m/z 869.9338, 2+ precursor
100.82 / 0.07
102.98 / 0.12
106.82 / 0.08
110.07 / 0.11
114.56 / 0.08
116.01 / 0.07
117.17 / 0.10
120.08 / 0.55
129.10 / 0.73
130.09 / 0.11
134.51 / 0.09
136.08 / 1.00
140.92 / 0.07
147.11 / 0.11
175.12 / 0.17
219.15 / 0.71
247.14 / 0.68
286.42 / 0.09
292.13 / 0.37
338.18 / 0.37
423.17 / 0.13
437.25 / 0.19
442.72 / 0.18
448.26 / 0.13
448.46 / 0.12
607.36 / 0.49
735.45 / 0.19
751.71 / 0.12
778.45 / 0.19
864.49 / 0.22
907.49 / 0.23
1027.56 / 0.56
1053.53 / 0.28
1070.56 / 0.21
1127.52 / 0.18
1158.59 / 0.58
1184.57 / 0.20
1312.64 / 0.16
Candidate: VFYQMYEK(carb)GLVYR
Posterior probability: 50%
Also possible: none
Measured neutral mass: 1737.853 Da
Explained peaks: 175.12 y1 +R | 338.18 y2 +Y | 437.25 y3 +V | 607.36 y5 +GL | 778.45 y6 +K(carb) | 907.49 y7 +E | 1070.56 y8 +Y | 247.14 b2 +VF | 1053.53 y8-17 | 1184.57 y9-17 | 1312.64 y10-17 | 219.15 a2 | 292.13 int. YQ | 423.17 int. YQM | 120.08 immonium F | 136.08 immonium Y

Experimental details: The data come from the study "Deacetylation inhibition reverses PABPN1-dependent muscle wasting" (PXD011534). The sample derives from Mus musculus. The sample: genotype: PABPN1 knockdown (shRNA); extract: acetyl-lysine peptide enrichment. Peptides were produced with trypsin as the protease. Acquisition instrument: Q Exactive.